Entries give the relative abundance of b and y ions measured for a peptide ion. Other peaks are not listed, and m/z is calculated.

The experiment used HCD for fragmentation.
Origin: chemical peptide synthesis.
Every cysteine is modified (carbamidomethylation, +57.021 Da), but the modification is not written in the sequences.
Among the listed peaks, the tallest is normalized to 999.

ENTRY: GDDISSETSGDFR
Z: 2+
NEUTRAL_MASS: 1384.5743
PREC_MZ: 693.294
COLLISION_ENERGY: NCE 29
|Mass|abundance|Annotation|
|-----|-----|-----|
|985.422|999|y9|
|288.083|959|b3|
|322.187|519|y2|
|898.390|410|y8|
|682.315|320|y6|
|811.358|180|y7|
|581.268|170|y5|
|173.056|120|b2|
|401.167|100|b4|
|494.236|100|y4|
|488.199|90|b5|
|175.119|50|y1|
|1098.506|40|y10|
|437.214|20|y3|
|575.231|20|b6|
|549.757|10|y10 2+|
|704.273|10|b7|
|1213.533|10|y11|

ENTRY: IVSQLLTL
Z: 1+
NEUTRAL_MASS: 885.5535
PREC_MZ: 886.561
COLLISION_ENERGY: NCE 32
|Mass|abundance|Annotation|
|-----|-----|-----|
|428.250|999|b4|
|541.334|840|b5|
|213.160|658|b2|
|654.419|110|b6|
|233.150|97|y2|
|300.192|85|b3|
|755.466|85|b7|

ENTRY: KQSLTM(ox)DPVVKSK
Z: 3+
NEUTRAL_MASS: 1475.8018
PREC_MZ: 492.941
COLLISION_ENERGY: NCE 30
|Mass|abundance|Annotation|
|-----|-----|-----|
|329.218|999|y6 2+|
|657.429|749|y6|
|461.308|593|y4|
|820.387|422|b7|
|560.377|265|y5|
|362.240|250|y3|
|558.325|234|b5|
|234.145|219|y2|
|772.456|187|y7|
|457.277|140|b4|
|665.855|125|b12 2+|
|674.861|125|y12 2+|
|610.831|109|y11 2+|
|410.697|94|b7 2+|
|386.732|78|y7 2+|
|510.773|78|y9 2+|
|705.360|78|b6|
|257.161|62|b2|
|147.113|47|y1|
|459.223|47|b8 2+|
|567.315|47|y10 2+|
|919.492|47|y8|
|1016.508|47|b9|
|279.666|31|b5 2+|
|353.184|31|b6 2+|